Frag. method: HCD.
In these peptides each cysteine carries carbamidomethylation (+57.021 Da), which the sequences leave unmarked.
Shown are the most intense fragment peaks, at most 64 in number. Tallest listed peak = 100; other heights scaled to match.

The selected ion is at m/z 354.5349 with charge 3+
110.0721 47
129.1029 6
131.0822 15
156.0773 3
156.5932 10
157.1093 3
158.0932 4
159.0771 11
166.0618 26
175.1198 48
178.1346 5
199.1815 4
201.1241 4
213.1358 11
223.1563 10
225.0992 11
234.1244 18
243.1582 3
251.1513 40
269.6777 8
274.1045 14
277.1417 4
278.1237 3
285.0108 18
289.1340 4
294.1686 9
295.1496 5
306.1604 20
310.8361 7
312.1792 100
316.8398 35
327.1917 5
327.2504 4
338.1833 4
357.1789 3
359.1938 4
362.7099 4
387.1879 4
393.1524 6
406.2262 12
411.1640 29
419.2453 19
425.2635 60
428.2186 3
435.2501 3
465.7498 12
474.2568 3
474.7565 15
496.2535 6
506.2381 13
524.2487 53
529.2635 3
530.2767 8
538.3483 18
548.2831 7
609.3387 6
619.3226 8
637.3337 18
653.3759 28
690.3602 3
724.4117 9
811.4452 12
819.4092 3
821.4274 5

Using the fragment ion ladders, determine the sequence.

The 3+ precursor ion, m/z 354.5349, has neutral mass 1060.583 Da.

y ladder, read from the C-terminal end, beginning with water plus a proton (19.018):
y1 175.1198: +156.1020 = R
y2 312.1792: +137.0594 = H
y3 425.2635: +113.0843 = L/I
y4 538.3483: +113.0848 = L/I
y5 653.3759: +115.0276 = D
y6 724.4117: +71.0358 = A
y7 811.4452: +87.0335 = S
Last y -> MH+ (whole peptide): 250.14 = possibly H + L/I

We read the b series from the N-terminus, starting from a proton (1.007):
b2 251.1513: +250.1440 = possibly H + L/I
b3 338.1833: +87.0320 = S
b? 524.2487: +186.0654 = possibly W, or A + D, or E + G
b? 637.3337: +113.0850 = L/I
From the last b ion to the whole peptide (MH+, less water): 406.25 = residues not identified by this step

Sequence with mass gaps: <gap 250.1440>SADLLHR. Read L as L or I.

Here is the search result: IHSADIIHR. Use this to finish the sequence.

IH accounts for the 250.1440 gap (calc. 250.143).
Calculated mass 1060.578 Da; observed 1060.583 Da.

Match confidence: secure, 99%
Peak annotations:
175.12 → y1 +R
312.18 → y2 +H
156.59 → y2^2
425.26 → y3 +I
213.14 → y3^2
538.35 → y4 +I
269.68 → y4^2
653.38 → y5 +D
327.19 → y5^2
724.41 → y6 +A
362.71 → y6^2
811.45 → y7 +S
406.23 → y7^2
474.76 → y8^2 +H
316.84 → y8^3
251.15 → b2 +IH
338.18 → b3 +S
524.25 → b5 +AD
637.33 → b6 +I
157.11 → y1-H2O
158.09 → y1-NH3
294.17 → y2-H2O
295.15 → y2-NH3
465.75 → y8-H2O^2
506.24 → b5-H2O
619.32 → b6-H2O
223.16 → a2
496.25 → a5
609.34 → a6
131.08 → internal-SA-CO
159.08 → internal-SA
225.10 → internal-HS
274.10 → internal-SAD
387.19 → internal-SADI
411.16 → internal-HSAD
110.07 → imm H